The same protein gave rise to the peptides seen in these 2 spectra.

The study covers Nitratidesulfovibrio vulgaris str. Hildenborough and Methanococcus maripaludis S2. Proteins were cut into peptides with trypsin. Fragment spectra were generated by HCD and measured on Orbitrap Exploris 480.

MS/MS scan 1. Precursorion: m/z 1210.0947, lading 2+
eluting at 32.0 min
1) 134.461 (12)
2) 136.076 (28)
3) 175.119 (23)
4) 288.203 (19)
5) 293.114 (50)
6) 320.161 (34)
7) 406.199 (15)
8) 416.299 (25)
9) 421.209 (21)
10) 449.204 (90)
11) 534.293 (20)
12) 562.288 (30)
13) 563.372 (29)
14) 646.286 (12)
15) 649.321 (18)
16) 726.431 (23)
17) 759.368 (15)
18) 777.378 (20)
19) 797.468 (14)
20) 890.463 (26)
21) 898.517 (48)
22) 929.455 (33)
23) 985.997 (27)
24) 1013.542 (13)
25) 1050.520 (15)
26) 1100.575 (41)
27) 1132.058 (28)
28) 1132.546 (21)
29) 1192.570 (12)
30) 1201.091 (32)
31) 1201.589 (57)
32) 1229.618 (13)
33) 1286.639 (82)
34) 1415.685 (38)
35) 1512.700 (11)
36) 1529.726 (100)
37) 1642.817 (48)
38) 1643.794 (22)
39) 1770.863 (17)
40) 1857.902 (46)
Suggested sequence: GVYEISQLNEGESDTAYFKLR [99%]
Annotation: {"1529.73": "y13+", "449.20": "b4+", "1286.64": "y11+", "1201.59": "parent-NH3++", "293.11": "YE internal", "898.52": "y7+", "1642.82": "y14+", "1857.90": "y16+", "1100.58": "y9+", "1415.69": "y12+", "320.16": "b3+", "929.46": "y16++", "1201.09": "parent-H2O++", "562.29": "b5+", "563.37": "y4+", "136.08": "Imm-Y", "1132.06": "y19++", "986.00": "y17++", "890.46": "b8+", "416.30": "y3+", "175.12": "y1+", "726.43": "y5+", "421.21": "a4+", "777.38": "b7+", "534.29": "a5+", "288.20": "y2+", "649.32": "b6+", "1770.86": "y15+", "1050.52": "y18++", "759.37": "b7-H2O+", "406.20": "YEI internal", "797.47": "y6+", "1013.54": "y8+", "1229.62": "y10+", "1512.70": "y13-NH3+"}

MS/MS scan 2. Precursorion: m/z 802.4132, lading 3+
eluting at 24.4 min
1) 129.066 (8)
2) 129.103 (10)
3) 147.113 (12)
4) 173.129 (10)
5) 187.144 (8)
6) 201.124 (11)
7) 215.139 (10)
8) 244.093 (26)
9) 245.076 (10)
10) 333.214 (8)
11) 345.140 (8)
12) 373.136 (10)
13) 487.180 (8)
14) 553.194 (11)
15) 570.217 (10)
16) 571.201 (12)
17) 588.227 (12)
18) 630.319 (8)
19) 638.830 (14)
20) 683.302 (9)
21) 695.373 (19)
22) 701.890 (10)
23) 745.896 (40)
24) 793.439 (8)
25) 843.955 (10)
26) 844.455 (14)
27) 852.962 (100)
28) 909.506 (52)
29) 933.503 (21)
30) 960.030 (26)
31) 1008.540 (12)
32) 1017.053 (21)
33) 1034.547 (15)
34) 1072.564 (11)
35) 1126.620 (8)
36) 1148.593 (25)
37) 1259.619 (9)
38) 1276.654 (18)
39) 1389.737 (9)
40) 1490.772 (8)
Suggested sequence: AGDENTITLTLQNTGSEKAQSVK [99%]
Annotation: {"852.96": "y16++", "909.51": "y17++", "745.90": "y14++", "960.03": "y18++", "244.09": "b3+", "1148.59": "y11+", "1017.05": "y19++", "933.50": "y9+", "695.37": "y13++", "1276.65": "y12+", "1034.55": "y10+", "638.83": "y12++", "844.46": "y16-NH3++", "588.23": "b6+", "1008.54": "y19-NH3++", "571.20": "b6-NH3+", "147.11": "y1+", "1072.56": "y20-H2O++", "843.96": "y16-H2O++", "215.14": "TI internal", "373.14": "b4+", "245.08": "DE internal", "570.22": "b6-H2O+", "129.10": "y1-H2O+", "1259.62": "y12-NH3+", "1389.74": "y13+", "683.30": "b7-H2O+", "487.18": "b5+", "187.14": "TI-CO internal", "630.32": "y12-NH3++", "129.07": "b2+", "1490.77": "y14+", "333.21": "y3+", "793.44": "y15-H2O++", "345.14": "a4+"}

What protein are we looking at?
Uncharacterized protein (MMP1021, Q6LYH0, Methanococcus maripaludis).

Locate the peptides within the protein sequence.
GVYEISQLNEGESDTAYFKLR (81-101), AGDENTITLTLQNTGSEKAQSVK (387-409).

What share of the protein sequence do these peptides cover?
44 of 523 amino acid residues (8%).